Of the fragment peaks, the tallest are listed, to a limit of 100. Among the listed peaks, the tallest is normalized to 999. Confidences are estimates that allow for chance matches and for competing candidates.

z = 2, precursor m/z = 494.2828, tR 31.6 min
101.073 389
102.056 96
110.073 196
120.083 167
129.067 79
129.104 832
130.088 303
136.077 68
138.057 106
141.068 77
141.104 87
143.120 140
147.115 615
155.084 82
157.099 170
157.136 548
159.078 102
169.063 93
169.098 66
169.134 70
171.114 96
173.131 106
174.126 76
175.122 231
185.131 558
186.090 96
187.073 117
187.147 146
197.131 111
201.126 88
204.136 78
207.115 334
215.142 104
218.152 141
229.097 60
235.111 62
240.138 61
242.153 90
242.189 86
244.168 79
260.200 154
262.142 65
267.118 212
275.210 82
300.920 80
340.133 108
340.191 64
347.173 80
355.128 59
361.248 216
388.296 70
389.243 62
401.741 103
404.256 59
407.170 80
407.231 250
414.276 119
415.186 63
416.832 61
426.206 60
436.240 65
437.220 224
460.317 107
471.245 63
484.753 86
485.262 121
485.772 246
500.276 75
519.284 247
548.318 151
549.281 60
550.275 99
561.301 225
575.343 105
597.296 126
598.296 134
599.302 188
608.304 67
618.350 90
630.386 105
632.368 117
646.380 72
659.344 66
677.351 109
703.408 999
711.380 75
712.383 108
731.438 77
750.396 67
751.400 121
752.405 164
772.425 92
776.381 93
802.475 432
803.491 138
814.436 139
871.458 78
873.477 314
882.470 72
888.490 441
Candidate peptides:
1) VGQGADVTIK (confidence 99%)
Molecular formula: C42H74N12O15
Calculated mass: 986.5397 Da
Matched intensity: 34%
Observed mass: 986.551 Da
Residues the ladder does not order: none
Peak annotations: y1 147.115; y2 260.200; y3 361.248; y4 460.317; y5 575.343; y6 646.380; y7 703.408; y9 888.490; b2 157.099; y1-NH3 130.088; y2-H2O 242.189; y8-NH3 814.436; y8-H2O 2+ 407.231; y9-NH3 871.458; y9-NH3 2+ 436.240; a2 129.104; p-NH3 2+ 485.772; Q immonium 101.073

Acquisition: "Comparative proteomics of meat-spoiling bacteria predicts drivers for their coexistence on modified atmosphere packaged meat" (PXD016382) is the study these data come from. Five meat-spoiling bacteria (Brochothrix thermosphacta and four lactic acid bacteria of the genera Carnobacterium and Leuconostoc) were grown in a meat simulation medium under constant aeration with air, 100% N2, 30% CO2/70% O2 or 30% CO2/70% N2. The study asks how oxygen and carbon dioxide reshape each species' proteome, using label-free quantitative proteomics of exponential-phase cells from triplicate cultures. Sample conditions: material: bacterial cells; medium: meat simulation medium; time: exponential growth phase. Enzyme used for proteolysis: trypsin. Fragmentation by HCD; spectra measured on Q Exactive HF-X.